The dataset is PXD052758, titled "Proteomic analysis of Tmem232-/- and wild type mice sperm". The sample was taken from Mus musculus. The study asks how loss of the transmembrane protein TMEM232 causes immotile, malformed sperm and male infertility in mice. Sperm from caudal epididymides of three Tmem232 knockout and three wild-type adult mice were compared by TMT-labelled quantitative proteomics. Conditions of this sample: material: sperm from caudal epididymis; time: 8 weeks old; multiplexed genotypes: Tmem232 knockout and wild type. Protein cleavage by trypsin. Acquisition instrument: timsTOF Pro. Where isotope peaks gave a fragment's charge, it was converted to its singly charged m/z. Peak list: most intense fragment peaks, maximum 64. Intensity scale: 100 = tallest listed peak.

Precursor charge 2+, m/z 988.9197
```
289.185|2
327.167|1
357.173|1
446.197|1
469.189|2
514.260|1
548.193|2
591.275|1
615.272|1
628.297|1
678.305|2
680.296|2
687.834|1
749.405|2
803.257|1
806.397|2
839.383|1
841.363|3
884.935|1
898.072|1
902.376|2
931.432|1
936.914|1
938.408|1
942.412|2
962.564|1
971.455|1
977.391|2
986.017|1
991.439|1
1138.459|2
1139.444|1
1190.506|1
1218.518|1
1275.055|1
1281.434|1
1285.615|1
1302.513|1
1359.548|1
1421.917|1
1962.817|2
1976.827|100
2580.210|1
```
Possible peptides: {"[Gln->pyro-Glu]-QEEVEQIC[Carbamidomethyl]HYSSEAER": 0.90}
Molecular formula: C81H121N23O33S; Calculated monoisotopic mass: 1975.8218 Da; Bonds covered: 5 of 15; Precursor neutral mass: 1975.825 Da; Order not shown by the fragments: Q1-V4, E5-I7, C8-H9, S12-R16
Fragment ions: 591.28 [y5], 678.31 [y6], 841.36 [y7], 1138.46 [y9], 469.19 [b4], 839.38 [b7], 1976.83 [precursor]